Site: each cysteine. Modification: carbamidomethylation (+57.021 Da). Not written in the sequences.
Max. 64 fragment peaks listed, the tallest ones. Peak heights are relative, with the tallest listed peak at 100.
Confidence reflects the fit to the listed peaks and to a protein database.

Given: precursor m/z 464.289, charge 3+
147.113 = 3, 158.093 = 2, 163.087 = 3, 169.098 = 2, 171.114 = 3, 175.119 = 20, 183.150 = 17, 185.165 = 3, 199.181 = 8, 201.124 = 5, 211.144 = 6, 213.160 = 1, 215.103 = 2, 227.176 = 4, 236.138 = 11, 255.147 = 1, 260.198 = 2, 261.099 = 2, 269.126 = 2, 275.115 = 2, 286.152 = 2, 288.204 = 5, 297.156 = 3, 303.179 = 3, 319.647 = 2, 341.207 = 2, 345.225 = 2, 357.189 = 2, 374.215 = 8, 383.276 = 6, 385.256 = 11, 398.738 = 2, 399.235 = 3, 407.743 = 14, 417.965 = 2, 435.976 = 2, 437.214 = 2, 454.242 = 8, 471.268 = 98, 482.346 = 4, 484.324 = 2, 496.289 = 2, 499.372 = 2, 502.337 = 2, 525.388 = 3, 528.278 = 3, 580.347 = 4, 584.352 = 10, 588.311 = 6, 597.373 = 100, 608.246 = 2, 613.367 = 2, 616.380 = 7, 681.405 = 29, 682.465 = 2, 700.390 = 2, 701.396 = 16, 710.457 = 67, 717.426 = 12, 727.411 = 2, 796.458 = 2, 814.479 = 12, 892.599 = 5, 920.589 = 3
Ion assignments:
175.119 → y1 +R
303.179 → y2 +Q
374.215 → y3 +A
471.268 → y4 +P
236.138 → y4++
584.352 → y5 +L
681.405 → y6 +P
341.207 → y6++
383.276 → b3 +RLI
482.346 → b4 +V
597.373 → b5 +D
710.457 → b6 +L
920.589 → b8 +PL
158.093 → y1-NH3
286.152 → y2-NH3
357.189 → y3-NH3
454.242 → y4-NH3
580.347 → b5-NH3
682.465 → a6
892.599 → a8
169.098 → internal-PA
183.150 → internal-LP-CO
185.165 → internal-IV-CO
199.181 → internal-LI-CO
211.144 → internal-LP
213.160 → internal-IV
215.103 → internal-VD
227.176 → internal-LI
297.156 → internal-PAQ
Best match: RLIVDLPLPAQR
Match confidence: 0.99
Modifications: none
Calculated mass: 1389.8456 Da
Share of listed intensity explained: 75%
Cleavages seen: 9 of 11
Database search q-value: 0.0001
Source protein: DUF1995 domain-containing protein (CHLRE_10g450900v5, A0A2K3DB54)
Position in protein: 106-117
Order not fixed by the main ion series: R1-I3

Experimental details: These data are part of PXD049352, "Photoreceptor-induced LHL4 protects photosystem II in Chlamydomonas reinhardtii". The sample analysed here came from Chlamydomonas reinhardtii. Digested with trypsin. Which instrument? Orbitrap Exploris 480.